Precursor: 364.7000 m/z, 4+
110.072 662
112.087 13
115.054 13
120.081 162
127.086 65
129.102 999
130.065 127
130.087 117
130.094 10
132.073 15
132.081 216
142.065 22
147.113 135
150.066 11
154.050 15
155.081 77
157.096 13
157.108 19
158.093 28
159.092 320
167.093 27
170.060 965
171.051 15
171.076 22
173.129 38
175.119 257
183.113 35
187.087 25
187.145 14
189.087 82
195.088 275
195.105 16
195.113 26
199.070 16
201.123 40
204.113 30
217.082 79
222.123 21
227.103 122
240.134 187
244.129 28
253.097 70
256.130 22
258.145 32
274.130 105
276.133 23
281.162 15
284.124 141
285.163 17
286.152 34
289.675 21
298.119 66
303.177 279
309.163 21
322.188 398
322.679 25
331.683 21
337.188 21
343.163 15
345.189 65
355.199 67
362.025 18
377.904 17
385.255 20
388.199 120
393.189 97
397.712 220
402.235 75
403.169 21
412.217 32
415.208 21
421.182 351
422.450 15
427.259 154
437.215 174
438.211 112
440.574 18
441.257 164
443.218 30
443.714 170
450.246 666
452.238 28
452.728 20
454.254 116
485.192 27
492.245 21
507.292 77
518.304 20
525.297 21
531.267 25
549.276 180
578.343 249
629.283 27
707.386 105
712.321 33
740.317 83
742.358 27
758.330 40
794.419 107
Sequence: HGPEKLSEKFQR
Reliability: near certain
Modifications: none
Chemical formula: C64H102N20O19
Precursor error: +5.4 ppm
Bonds covered: 9 of 11
Protein match: Ephrin-A1 (EFNA1, P20827)
Organism: Homo sapiens
Residues the ladder does not order: H1-G2, P3-E4
Matched peaks:
175.119 → y(1) +R
303.177 → y(2) +Q
450.246 → y(3) +F
578.343 → y(4) +K
289.675 → y(4) 2+
707.386 → y(5) +E
794.419 → y(6) +S
397.712 → y(6) 2+
454.254 → y(7) 2+ +L
518.304 → y(8) 2+ +K
195.088 → b(2) +HG
421.182 → b(4) +PE
549.276 → b(5) +K
331.683 → b(6) 2+ +L
157.108 → y(1)-H2O
158.093 → y(1)-NH3
286.152 → y(2)-NH3
281.162 → y(4)-NH3 2+
345.189 → y(5)-H2O 2+
274.130 → b(3)-H2O
403.169 → b(4)-H2O
531.267 → b(5)-H2O
322.679 → b(6)-H2O 2+
167.093 → a(2)
393.189 → a(4)
284.124 → int GPE
337.188 → int PEK-H2O
355.199 → int PEK
412.217 → int GPEK
492.245 → int SEKF
110.072 → Imm-H
112.087 → Imm-R-NH3
120.081 → Imm-F

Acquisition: Sampled organism(s): Homo sapiens. Enzyme: trypsin. Dissociation method: HCD.